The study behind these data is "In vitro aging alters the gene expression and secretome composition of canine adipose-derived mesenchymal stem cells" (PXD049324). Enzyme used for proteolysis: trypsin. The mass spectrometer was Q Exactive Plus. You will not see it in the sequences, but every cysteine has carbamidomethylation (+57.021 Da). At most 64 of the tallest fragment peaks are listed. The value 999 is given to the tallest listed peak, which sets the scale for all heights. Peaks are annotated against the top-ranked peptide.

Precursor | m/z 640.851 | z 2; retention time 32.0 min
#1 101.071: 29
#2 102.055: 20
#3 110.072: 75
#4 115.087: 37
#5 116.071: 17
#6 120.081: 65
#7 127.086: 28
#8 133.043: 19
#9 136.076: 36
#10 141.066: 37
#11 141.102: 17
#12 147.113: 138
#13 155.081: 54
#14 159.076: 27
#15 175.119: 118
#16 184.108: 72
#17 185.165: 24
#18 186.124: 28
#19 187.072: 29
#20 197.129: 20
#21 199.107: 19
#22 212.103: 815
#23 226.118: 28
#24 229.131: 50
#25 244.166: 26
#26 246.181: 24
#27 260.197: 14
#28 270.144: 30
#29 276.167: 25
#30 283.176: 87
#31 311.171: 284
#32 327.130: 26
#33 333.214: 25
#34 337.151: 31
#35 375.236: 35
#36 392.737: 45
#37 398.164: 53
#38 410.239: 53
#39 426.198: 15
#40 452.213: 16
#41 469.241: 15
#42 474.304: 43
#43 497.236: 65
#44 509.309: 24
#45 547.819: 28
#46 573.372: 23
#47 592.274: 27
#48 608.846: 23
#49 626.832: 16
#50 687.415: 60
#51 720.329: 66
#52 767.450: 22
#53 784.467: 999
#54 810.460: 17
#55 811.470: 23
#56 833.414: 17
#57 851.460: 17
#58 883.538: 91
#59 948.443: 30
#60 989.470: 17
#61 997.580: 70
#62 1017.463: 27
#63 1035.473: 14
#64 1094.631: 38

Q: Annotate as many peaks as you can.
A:
* 175.119 = y1
* 276.167 = y2
* 375.236 = y3
* 474.304 = y4
* 573.372 = y5
* 687.415 = y6
* 784.467 = y7
* 392.737 = y7++
* 883.538 = y8
* 997.580 = y9
* 1094.631 = y10
* 547.819 = y10++
* 187.072 = b2
* 398.164 = b4
* 497.236 = b5
* 159.076 = a2
* 469.241 = a5
* 184.108 = int(PN-CO)
* 197.129 = int(VP)
* 212.103 = int(PN)
* 311.171 = int(PNV)
* 327.130 = int(DPN)
* 410.239 = int(VPNV)
* 426.198 = int(DPNV)
* 509.309 = int(PNVVV)

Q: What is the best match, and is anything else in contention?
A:
  ADPNVPNVVVTR: very high, 99%